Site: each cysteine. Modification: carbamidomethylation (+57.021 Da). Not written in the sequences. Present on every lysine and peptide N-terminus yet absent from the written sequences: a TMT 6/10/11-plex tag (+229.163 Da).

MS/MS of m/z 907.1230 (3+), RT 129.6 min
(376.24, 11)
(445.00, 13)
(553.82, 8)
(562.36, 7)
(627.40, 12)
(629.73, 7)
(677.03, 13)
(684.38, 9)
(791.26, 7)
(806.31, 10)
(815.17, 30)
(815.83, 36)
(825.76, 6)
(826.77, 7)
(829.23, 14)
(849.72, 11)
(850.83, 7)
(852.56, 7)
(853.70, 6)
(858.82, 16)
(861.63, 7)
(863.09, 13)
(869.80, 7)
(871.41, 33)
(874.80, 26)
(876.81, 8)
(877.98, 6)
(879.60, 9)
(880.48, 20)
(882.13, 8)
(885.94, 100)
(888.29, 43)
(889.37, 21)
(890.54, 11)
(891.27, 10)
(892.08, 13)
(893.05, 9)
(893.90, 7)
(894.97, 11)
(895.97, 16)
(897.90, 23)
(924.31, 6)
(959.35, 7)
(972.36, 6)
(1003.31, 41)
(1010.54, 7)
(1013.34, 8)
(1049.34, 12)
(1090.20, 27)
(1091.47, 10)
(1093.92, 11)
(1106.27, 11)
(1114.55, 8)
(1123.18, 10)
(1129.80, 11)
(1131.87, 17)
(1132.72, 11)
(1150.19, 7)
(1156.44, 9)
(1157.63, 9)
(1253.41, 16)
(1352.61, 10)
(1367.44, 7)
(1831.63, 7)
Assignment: ITGQSLGYGFVNYSDPNDADK
Posterior probability: 99%
Precursor error: -2.6 ppm | Share of listed intensity explained: 39% | Protein match: ELAV-like protein 3 (ELAVL3, Q14576) | Taxon: Homo sapiens
Matched peaks: y1 376.24, y6^2 445.00, b10^2 or y9^2 627.40, y4 or b11^2 677.03, y10^2 684.38, y5 791.26, b13-18^2 806.31, b13^2 815.83, y13-18^2 826.77, b6 829.23, b14-18^2 849.72, b14^2 858.82, y6 888.29, y6+i 889.37, y7 1003.31, b8 1049.34, y8 1090.20, y19-17^2 or y19-18^2 1129.80, y9 or b10 1253.41, b11 1352.61, y10 1367.44, b15 1831.63

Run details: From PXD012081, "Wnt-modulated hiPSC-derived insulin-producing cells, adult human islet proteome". The material is from Homo sapiens. Sample conditions: run type: fraction series; material: hiPSC-derived pancreatic endocrine cells and adult pancreatic islets (mixed in TMT pool); extract: basic pH reversed-phase peptide fraction. enzyme=trypsin. The peptide ions were fragmented by CID; the mass spectrometer was Orbitrap Fusion. Fragments were measured at unit resolution, so match them within 0.5 m/z.